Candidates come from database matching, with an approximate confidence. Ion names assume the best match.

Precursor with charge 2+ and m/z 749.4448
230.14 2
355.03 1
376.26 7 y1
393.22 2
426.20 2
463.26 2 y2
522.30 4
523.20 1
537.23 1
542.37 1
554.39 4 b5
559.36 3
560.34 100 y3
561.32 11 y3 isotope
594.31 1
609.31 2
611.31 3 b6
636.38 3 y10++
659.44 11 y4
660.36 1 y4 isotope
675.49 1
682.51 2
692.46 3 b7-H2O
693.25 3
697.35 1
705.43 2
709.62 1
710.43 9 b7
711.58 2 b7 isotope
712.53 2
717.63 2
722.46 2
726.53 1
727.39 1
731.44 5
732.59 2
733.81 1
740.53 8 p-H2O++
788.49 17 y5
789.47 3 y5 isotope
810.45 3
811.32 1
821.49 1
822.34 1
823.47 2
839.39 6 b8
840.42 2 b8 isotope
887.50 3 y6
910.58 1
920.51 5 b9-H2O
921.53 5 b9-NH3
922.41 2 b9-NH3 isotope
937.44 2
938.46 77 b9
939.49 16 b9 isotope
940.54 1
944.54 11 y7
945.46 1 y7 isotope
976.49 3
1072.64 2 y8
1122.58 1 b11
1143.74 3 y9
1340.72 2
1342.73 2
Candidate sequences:
  LLQAQGVEVPSK[TMT6plex] [0.99]
Modifications: a TMT 6/10/11-plex tag on K12
Calculated mass: 1496.8765 Da
Error: -1.0 ppm
Bonds covered: 10 of 11
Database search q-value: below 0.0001
From protein: Eukaryotic translation initiation factor 5B (EIF5B, O60841)
Protein's organism: Homo sapiens
Measured neutral mass: 1496.875 Da
Residues the ladder does not order: none

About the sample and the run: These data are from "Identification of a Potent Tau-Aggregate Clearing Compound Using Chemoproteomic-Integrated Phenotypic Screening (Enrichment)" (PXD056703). Derived from Homo sapiens. Conditions of this sample: strain: SH-SY5Y; material: cell lysate; extract: streptavidin enrichment of probe-labelled proteins. The protein sample was treated with trypsin for digestion. Instrument: Orbitrap Fusion Lumos, CID. The fragment scans are low resolution (about ±0.5 m/z).